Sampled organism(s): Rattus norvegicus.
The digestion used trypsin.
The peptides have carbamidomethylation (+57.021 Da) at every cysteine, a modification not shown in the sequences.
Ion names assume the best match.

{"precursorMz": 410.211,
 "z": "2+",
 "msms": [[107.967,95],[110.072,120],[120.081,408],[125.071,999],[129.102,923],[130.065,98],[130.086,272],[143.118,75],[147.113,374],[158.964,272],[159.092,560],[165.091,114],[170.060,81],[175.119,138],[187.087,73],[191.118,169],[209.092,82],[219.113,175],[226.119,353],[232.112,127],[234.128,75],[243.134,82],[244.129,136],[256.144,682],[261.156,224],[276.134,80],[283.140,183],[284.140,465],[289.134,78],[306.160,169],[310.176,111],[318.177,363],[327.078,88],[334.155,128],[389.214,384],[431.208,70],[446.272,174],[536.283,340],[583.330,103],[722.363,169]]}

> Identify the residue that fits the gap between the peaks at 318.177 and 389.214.
A residue mass of 71.037, that of alanine (A), matches the observed gap of 71.037.

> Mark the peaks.
y(1)-H2O 129.102
a(2) 256.144
W immonium 159.092
b(2) 284.140
F immonium 120.081
y(4) 389.214
y(1) 147.113
y(3) 318.177
y(5) 536.283
y(1)-NH3 130.086
y(2) 261.156
int(FA) 219.113
int(WF-CO) 306.160
int(FA-CO) 191.118
y(6) 722.363
y(2)-NH3 244.129
int(WF) 334.155
int(FAG) 276.134
b(3) 431.208

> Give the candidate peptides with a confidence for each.
#1 PWFAGNK, 0.99

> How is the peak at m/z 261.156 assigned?
Peak m/z 261.156 -> y(2): the last 2 residues (NK), charge 1+.

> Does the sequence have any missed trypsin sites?
Zero.

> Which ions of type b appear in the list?
b2 and b3.